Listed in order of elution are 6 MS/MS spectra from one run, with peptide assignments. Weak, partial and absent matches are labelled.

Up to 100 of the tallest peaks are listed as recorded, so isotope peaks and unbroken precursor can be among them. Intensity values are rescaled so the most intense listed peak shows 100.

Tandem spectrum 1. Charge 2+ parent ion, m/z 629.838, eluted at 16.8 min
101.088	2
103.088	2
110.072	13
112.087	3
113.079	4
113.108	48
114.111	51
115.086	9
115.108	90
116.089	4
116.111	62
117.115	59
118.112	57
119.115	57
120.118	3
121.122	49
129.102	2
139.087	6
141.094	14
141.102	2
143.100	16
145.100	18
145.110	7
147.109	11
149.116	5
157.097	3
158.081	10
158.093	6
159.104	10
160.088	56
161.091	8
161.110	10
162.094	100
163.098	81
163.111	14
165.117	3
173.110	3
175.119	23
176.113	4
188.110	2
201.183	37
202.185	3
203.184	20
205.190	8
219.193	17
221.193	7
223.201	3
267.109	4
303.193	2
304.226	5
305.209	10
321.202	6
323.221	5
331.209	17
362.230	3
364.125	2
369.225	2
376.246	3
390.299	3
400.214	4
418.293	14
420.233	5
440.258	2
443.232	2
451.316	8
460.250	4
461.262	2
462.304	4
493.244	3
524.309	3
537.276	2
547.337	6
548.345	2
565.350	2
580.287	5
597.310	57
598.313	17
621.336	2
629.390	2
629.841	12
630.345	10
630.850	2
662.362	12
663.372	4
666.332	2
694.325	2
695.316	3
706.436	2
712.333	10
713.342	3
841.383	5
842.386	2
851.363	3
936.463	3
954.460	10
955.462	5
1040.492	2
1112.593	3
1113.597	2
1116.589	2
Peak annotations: 115.108 [reporter], 116.111 [reporter], 117.115 [reporter], 597.310 [y(5)+], 118.112 [reporter], 119.115 [reporter], 114.111 [reporter], 121.122 [reporter], 113.108 [reporter], 175.119 [y(1)+], 331.209 [y(3)+], 598.313 [y(5)+ iso1], 418.293 [b(1)+], 110.072 [immonium H], 629.841 [precursor++], 662.362 [b(3)+], 630.345 [precursor++ iso1], 712.333 [y(6)+], 547.337 [b(2)+], 158.093 [y(1)-NH3+], 841.383 [y(7)+], 580.287 [y(5)-NH3+], 400.214 [b(4)++], 460.250 [y(4)+], 663.372 [b(3)+ iso1], 390.299 [a(1)+], 493.244 [b(6)++], 713.342 [y(6)+ iso1], 112.087 [immonium R-NH3], 120.118 [reporter], 695.316 [y(6)-NH3+], 548.345 [b(2)+ iso1], 630.850 [precursor++ iso2], 842.386 [y(7)+ iso1], 443.232 [y(4)-NH3+], 694.325 [y(6)-H2O+]
Suggested sequence: (itraq8)-IEN(deam)HEGVR (99%)
Chemical formula: C46[13C]7H87N16[15N]O18
Explained intensity: 54%
Organism: Homo sapiens
Order not fixed by the main ion series: none

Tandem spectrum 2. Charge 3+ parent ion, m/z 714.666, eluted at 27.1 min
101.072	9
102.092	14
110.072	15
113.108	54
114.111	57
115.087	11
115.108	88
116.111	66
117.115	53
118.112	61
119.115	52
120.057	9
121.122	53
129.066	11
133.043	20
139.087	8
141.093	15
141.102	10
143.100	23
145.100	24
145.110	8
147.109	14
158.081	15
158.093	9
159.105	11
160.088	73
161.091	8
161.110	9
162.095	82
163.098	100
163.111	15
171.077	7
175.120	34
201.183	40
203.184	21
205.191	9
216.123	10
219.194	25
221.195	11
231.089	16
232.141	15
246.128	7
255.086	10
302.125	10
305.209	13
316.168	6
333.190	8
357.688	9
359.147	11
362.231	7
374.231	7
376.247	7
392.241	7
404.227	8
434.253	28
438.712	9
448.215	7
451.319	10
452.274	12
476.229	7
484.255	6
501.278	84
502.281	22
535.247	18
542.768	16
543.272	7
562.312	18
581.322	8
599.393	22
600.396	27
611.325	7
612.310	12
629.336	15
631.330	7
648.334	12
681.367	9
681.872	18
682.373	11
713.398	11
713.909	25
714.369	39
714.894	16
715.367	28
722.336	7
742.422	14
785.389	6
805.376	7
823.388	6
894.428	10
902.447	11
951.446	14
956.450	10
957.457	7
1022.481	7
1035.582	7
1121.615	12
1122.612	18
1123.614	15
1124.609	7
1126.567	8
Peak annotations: 115.108 [reporter], 501.278 [y(5)+], 116.111 [reporter], 118.112 [reporter], 114.111 [reporter], 113.108 [reporter], 121.122 [reporter], 117.115 [reporter], 119.115 [reporter], 175.120 [y(1)+], 434.253 [b(1)+], 502.281 [y(5)+ iso1], 133.043 [immonium C(cam)], 562.312 [b(2)+], 629.336 [y(6)+], 232.141 [y(2)+], 742.422 [y(7)+], 951.446 [b(6)+], 612.310 [y(6)-NH3+], 902.447 [y(8)+], 894.428 [b(5)+], 158.093 [y(1)-NH3+], 101.072 [immonium Q], 404.227 [y(4)+], 333.190 [y(3)+], 722.336 [b(3)+], 611.325 [y(6)-H2O+], 805.376 [b(4)-H2O+], 1022.481 [b(7)+], 484.255 [y(5)-NH3+], 823.388 [b(4)+]
Suggested sequence: (itraq8)-EQC(cam)TAGAGC(cam)C(cam)LQPATGR with an M+1 precursor (99%)
Chemical formula: C77[13C]7H141N28[15N]O30S3
Explained intensity: 43%
Organism: Homo sapiens
Order not fixed by the main ion series: G8-C9

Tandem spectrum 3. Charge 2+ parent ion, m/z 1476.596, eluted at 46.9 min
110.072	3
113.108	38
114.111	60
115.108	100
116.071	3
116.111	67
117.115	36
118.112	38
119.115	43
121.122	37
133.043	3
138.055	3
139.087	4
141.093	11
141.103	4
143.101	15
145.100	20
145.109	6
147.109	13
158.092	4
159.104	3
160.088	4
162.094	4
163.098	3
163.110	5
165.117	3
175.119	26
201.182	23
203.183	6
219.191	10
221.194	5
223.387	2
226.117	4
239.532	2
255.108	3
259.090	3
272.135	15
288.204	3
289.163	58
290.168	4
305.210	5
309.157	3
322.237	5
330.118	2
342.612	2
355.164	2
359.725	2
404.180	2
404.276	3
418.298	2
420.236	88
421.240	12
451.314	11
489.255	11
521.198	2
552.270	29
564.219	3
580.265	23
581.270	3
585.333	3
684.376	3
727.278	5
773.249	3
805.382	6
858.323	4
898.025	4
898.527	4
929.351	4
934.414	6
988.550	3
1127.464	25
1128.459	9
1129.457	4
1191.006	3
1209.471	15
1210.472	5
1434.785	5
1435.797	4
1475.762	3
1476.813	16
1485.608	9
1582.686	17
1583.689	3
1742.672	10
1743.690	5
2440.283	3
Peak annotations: 115.108 [reporter], 420.236 [b(1)+], 116.111 [reporter], 114.111 [reporter], 289.163 [y(2)+], 119.115 [reporter], 113.108 [reporter], 118.112 [reporter], 121.122 [reporter], 117.115 [reporter], 552.270 [a(2)+], 175.119 [y(1)+], 1127.464 [y(9)+], 580.265 [b(2)+], 1582.686 [y(13)+], 1209.471 [b(7)+], 272.135 [y(2)-NH3+], 421.240 [b(1)+ iso1], 1742.672 [y(14)+], 1128.459 [y(9)+ iso1], 1485.608 [y(12)+], 805.382 [b(4)+], 934.414 [b(5)+], 727.278 [y(5)+], 1743.690 [y(14)+ iso1], 1210.472 [b(7)+ iso1], 305.210 [intact tag], 858.323 [y(6)+], 226.117 [internal PQ], 290.168 [y(2)+ iso1], 158.092 [y(1)-NH3+], 1129.457 [y(9)+ iso2], 929.351 [y(7)+], 1583.689 [y(13)+ iso1], 564.219 [y(4)+], 309.157 [internal PPN], 133.043 [immonium C(cam)], 581.270 [b(2)+ iso1], 404.180 [y(3)+]
Suggested sequence: (itraq8)-DC(cam)PQEC(cam)DC(cam)PPNFPTAMYC(cam)DNR with an M+1 precursor (99%)
Chemical formula: C113[13C]7H179N34[15N]O42S5
Explained intensity: 76%
Organism: Homo sapiens
Order not fixed by the main ion series: P3-Q4, C6-D7, P10-F12, P13-T14

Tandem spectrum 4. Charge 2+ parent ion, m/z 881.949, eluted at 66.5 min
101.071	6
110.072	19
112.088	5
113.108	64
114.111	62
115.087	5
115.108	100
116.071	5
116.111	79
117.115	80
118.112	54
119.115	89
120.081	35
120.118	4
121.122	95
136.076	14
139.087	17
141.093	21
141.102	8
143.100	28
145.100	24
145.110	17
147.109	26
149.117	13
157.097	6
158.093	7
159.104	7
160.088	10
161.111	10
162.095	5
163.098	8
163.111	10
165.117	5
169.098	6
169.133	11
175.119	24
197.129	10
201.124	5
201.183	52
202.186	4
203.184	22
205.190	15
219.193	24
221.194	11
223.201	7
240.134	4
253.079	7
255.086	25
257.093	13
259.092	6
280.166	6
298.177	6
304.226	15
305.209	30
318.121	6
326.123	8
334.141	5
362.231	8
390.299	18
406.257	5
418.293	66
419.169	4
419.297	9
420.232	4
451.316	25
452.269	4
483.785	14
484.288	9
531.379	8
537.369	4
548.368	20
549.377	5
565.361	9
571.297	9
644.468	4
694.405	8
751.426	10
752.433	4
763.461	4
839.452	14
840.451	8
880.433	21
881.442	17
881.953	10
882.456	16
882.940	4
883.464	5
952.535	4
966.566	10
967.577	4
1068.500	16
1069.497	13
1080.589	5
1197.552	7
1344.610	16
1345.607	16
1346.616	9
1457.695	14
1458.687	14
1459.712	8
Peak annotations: 115.108 [reporter], 121.122 [reporter], 119.115 [reporter], 117.115 [reporter], 116.111 [reporter], 418.293 [b(1)+], 113.108 [reporter], 114.111 [reporter], 118.112 [reporter], 175.119 [y(1)+], 390.299 [a(1)+], 1344.610 [y(11)+], 1345.607 [y(11)+ iso1], 1068.500 [y(9)+], 1069.497 [y(9)+ iso1], 751.426 [b(4)+], 419.297 [b(1)+ iso1], 1346.616 [y(11)+ iso2], 565.361 [b(2)+], 694.405 [b(3)+], 158.093 [y(1)-NH3+], 1197.552 [y(10)+], 280.166 [internal PVT-H2O], 318.121 [y(2)-NH3+], 298.177 [internal PVT], 334.141 [internal FEG], 112.088 [immonium R-NH3], 752.433 [b(4)+ iso1], 419.169 [y(3)-NH3+], 537.369 [a(2)+], 120.118 [reporter]
Suggested sequence: (itraq8)-IFEGMPVTFTC(cam)R with an M+1 precursor (99%)
Chemical formula: C72[13C]7H124N19[15N]O21S2
Explained intensity: 51%
Organism: Homo sapiens
Order not fixed by the main ion series: M5-C11

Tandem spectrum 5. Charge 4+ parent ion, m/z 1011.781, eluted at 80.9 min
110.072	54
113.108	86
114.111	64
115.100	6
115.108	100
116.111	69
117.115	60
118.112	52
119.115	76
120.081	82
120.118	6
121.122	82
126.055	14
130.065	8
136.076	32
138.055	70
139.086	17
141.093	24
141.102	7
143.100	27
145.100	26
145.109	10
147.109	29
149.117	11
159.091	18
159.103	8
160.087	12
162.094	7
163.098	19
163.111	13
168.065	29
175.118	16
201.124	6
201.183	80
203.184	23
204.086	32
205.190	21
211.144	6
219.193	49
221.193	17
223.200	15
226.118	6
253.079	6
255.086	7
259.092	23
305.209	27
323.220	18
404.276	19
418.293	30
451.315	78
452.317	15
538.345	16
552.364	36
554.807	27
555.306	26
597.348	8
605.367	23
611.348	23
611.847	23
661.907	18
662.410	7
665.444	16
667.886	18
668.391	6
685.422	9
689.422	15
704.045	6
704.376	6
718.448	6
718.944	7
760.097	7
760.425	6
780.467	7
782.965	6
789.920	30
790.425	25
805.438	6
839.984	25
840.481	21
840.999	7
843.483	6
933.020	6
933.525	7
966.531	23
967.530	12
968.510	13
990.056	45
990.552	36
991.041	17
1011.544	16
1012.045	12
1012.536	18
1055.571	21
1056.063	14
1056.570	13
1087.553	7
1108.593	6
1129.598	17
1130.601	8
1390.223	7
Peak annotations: 115.108 [reporter], 113.108 [reporter], 121.122 [reporter], 451.315 [y(1)+], 119.115 [reporter], 116.111 [reporter], 114.111 [reporter], 117.115 [reporter], 118.112 [reporter], 990.056 [b(11)++], 990.552 [b(11)++ iso1], 552.364 [y(2)+], 136.076 [immonium Y], 418.293 [b(1)+], 305.209 [intact tag], 839.984 [b(9)++], 605.367 [b(5)++], 966.531 [y(6)+], 1055.571 [b(12)++], 840.481 [b(9)++ iso1], 661.907 [b(6)++], 159.091 [immonium W], 1129.598 [y(7)+], 665.444 [y(3)+], 452.317 [y(1)+ iso1], 967.530 [y(6)+ iso1], 1130.601 [y(7)+ iso1], 780.467 [y(4)+], 718.944 [b(7)++ iso1], 662.410 [b(6)++ iso1], 933.525 [b(10)++ iso1], 933.020 [b(10)++], 782.965 [b(8)++], 718.448 [b(7)++], 120.118 [reporter]
Suggested sequence: (itraq8)-LTK(itraq8)EEILENWNMFVGSQATNYGEDLTK(itraq8) with an M+1 precursor (70%) / (itraq8)-LTK(itraq8)EEILENWNMFVGSQATN(deam)YGEDLTK(itraq8) (20%) / (itraq8)-LTK(itraq8)EEILENWNMFVGSQ(deam)ATNYGEDLTK(itraq8) (5%)
Organism: Homo sapiens

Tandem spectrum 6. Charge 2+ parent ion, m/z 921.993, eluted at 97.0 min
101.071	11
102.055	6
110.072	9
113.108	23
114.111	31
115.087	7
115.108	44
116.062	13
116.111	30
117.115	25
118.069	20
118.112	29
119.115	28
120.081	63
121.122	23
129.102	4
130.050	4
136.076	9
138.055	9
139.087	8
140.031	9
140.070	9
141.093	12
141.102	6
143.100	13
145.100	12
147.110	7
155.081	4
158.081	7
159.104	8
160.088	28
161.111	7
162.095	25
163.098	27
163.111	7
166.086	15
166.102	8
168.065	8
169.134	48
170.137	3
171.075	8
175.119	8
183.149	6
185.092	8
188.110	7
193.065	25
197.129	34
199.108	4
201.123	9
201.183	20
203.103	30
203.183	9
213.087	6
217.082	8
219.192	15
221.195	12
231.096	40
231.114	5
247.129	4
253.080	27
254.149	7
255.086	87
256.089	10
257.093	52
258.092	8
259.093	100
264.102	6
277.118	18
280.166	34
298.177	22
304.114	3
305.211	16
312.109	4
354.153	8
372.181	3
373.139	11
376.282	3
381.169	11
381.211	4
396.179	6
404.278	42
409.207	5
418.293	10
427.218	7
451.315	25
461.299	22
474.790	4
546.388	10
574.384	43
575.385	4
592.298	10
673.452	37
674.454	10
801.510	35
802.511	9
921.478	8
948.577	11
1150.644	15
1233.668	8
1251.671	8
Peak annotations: 115.108 [reporter], 574.384 [b(3)+], 404.278 [b(1)+], 673.452 [b(4)+], 801.510 [b(5)+], 280.166 [internal TPV-H2O], 114.111 [reporter], 116.111 [reporter], 118.112 [reporter], 119.115 [reporter], 117.115 [reporter], 113.108 [reporter], 121.122 [reporter], 298.177 [internal TPV], 461.299 [b(2)+], 277.118 [y(2)-H2O+], 305.211 [intact tag], 166.086 [y(1)+], 1150.644 [b(8)+], 101.071 [immonium Q], 948.577 [b(6)+], 546.388 [a(3)+], 592.298 [y(5)+], 674.454 [b(4)+ iso1], 802.511 [b(5)+ iso1], 1233.668 [b(9)-H2O+], 1251.671 [b(9)+], 427.218 [internal PVTE], 396.179 [y(3)+], 102.055 [immonium E], 575.385 [b(3)+ iso1], 376.282 [a(1)+], 304.114 [internal SDT]
Suggested sequence: (itraq8)-VGLVQFSDTPVTEF (99%)
Chemical formula: C78[13C]7H131N18[15N]O26
Explained intensity: 38%
Organism: Homo sapiens
Termini: one end was not made by the enzyme
Order not fixed by the main ion series: S7-D8, P10-V11, T12-E13

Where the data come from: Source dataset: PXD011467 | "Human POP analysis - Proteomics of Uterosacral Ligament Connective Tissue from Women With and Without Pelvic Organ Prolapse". The biological material was derived from Homo sapiens. Recorded for this sample: material: uterosacral ligament connective tissue. The sample was digested using trypsin. Data were collected on Q Exactive.